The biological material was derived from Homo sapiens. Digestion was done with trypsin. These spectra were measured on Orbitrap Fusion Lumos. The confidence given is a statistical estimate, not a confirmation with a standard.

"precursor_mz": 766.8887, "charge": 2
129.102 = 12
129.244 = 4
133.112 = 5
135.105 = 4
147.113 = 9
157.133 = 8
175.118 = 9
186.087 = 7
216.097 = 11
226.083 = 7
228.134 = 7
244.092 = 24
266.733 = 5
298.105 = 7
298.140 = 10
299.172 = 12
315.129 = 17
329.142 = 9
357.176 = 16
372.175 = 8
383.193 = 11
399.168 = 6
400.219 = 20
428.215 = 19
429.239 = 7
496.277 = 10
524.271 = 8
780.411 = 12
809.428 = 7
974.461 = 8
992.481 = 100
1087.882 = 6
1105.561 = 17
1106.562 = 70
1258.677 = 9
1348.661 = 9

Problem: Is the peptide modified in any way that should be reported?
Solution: No.

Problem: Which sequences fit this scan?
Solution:
1. LANELPDWFQTAK [0.99]

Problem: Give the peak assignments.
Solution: {"y1": 147.113, "y6": 780.411, "y8": 992.481, "y9": 1105.561, "y11": 1348.661, "b3": 299.172, "b4": 428.215, "y1-18": 129.102, "y4-18": 429.239, "y8-18": 974.461, "b5-17": 524.271, "a2": 157.133, "a4": 400.219, "int. AN": 186.087, "int. NE-28": 216.097, "int. NE-18": 226.083, "int. NE": 244.092, "int. ANE": 315.129, "int. NEL": 357.176, "int. PDW": 399.168}

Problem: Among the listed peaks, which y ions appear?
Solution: y1, y6, y8, y9 and y11.